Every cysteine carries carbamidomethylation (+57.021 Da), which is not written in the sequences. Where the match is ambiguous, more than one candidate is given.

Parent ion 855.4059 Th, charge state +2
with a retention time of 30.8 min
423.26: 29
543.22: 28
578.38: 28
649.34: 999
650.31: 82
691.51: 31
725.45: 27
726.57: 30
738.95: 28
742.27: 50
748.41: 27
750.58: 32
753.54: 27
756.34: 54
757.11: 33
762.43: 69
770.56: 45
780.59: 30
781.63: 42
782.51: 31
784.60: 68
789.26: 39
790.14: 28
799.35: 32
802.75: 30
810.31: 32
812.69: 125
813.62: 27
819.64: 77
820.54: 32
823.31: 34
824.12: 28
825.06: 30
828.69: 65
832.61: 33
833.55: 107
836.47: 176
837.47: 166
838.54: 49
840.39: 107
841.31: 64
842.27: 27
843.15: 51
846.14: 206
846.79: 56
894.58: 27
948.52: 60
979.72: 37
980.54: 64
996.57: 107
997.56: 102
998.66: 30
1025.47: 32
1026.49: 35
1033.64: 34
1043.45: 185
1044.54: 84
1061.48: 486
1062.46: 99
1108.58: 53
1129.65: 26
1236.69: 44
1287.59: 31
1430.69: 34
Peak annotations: y3 = 423.26; y5 = 649.34; y6 = 762.43; y7 = 833.55; y8 = 980.54; y9 = 1108.58; y10 = 1236.69; b9 = 948.52; b10 = 1061.48; b12 = 1287.59; b10-H2O = 1043.45; y5 M+1 = 650.31; b10 M+1 = 1062.46
Hits:
1. LSDSAQQM(+15.99)AIPEFEK - very high
Precursor mass error: -0.3 ppm | Explained intensity: 46% | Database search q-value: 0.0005 | Protein: Protein AroA(G) (aroA, P39912) | Residues: 331-345 | Species: Bacillus subtilis | Neutral mass: 1708.797 Da | Specificity: one end was not made by the enzyme | Residues the ladder does not order: L1-A5, P11-E12, F13-K15

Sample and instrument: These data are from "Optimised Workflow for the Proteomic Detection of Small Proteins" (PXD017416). Material from Bacillus subtilis subsp. subtilis str. 168 was analysed. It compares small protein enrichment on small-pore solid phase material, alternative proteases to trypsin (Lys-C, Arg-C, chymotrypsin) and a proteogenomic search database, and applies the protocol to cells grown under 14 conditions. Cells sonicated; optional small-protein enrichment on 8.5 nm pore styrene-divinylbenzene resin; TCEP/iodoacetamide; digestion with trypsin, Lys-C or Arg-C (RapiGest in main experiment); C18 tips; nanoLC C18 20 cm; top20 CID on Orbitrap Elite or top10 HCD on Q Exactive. Conditions of this sample: strain: 168 trp+; material: cells (intracellular proteins); extract: Lys-C digest; method: LTQ Orbitrap Elite, CID. The proteins underwent trypsin digestion. The method of fragmentation was CID. Expect fragment mass errors of up to 0.5 m/z.